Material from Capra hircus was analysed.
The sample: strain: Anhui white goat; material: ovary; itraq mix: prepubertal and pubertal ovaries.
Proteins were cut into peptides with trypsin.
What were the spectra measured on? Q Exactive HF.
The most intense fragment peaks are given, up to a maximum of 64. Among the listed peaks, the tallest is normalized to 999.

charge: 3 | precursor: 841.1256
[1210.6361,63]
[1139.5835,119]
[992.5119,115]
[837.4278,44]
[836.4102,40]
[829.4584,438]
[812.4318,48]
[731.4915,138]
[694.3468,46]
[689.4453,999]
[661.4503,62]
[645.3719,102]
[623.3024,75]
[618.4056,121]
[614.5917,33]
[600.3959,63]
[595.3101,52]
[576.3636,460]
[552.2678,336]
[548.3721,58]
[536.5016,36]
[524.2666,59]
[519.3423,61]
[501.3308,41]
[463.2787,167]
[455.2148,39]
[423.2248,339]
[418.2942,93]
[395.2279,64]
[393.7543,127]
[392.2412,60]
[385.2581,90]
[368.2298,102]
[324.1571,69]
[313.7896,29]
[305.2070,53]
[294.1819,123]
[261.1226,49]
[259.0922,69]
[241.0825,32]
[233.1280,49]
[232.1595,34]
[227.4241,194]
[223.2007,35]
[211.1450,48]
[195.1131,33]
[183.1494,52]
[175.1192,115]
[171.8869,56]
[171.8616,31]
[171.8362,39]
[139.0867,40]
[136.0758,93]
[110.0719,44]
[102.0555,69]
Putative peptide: [+304.2054]-SALIPPVEEAAFYPSPYPIR, 0.99
Formula: C113[13C]7H181N26[15N]O32
Intensity explained: 73%
Precursor neutral mass: 2520.355 Da
Peak identities:
y1: 175.1192
y3: 385.2581
y5: 645.3719
y7: 829.4584
y8: 992.5119
y9: 1139.5835
y10: 1210.6361
b1: 392.2412
b2: 463.2787
b3: 576.3636
b4: 689.4453
y3-NH3: 368.2298
y7-NH3: 812.4318
a3: 548.3721
a4: 661.4503
internal IP-CO: 183.1494
internal PP: 195.1131
internal IP: 211.1450
internal YP-CO: 233.1280
internal EE-H2O: 241.0825
internal EE: 259.0922
internal YP: 261.1226
internal PPV: 294.1819
internal PPVE: 423.2248
internal PVEE: 455.2148
internal PPVEE: 552.2678
internal PPVEEA: 623.3024
immonium E: 102.0555
immonium Y: 136.0758